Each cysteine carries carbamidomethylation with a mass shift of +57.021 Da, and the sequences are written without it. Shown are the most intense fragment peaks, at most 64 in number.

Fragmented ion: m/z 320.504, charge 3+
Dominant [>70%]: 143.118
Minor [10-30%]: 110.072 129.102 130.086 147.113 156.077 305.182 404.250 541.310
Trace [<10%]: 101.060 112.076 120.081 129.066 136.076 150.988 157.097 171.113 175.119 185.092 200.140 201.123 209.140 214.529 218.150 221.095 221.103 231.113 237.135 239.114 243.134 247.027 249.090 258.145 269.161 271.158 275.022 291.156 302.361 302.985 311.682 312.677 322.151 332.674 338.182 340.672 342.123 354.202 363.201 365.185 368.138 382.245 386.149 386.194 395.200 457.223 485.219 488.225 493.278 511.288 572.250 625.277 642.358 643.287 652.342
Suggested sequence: GIM(+15.99)THVSAK (prob. 0.99)
Mods: oxidation on M3
Chemical formula: C40H70N12O13S
Theoretical neutral mass: 958.4906 Da
Explained intensity: 72%
Backbone bonds with an ion: 7 of 8
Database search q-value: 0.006
Ion assignments: 147.113 y1; 218.150 y2; 305.182 y3; 404.250 y4; 541.310 y5; 271.158 y5++; 642.358 y6; 395.200 y7++; 171.113 b2; 129.102 y1-H2O; 130.086 y1-NH3; 200.140 y2-H2O; 201.123 y2-NH3; 312.677 y6-H2O++; 363.201 y7-CH4SO++; 386.194 y7-H2O++; 143.118 a2; 209.140 HV-CO internal; 221.095 M(+15.99)T-CO internal; 221.103 TH-H2O internal; 237.135 HV internal; 239.114 TH internal; 249.090 M(+15.99)T internal; 258.145 VSA internal; 338.182 THV internal; 368.138 M(+15.99)TH-H2O internal; 386.149 M(+15.99)TH internal; 485.219 M(+15.99)THV internal; 110.072 Imm-H

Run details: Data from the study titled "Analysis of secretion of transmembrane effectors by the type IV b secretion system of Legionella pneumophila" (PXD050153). Sample origin: Legionella pneumophila. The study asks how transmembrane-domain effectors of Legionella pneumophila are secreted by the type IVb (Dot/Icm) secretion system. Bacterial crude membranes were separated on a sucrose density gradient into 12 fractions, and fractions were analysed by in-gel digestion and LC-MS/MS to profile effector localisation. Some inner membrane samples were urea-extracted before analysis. The proteins had been digested by trypsin. Spectra were recorded on Q Exactive using HCD fragmentation.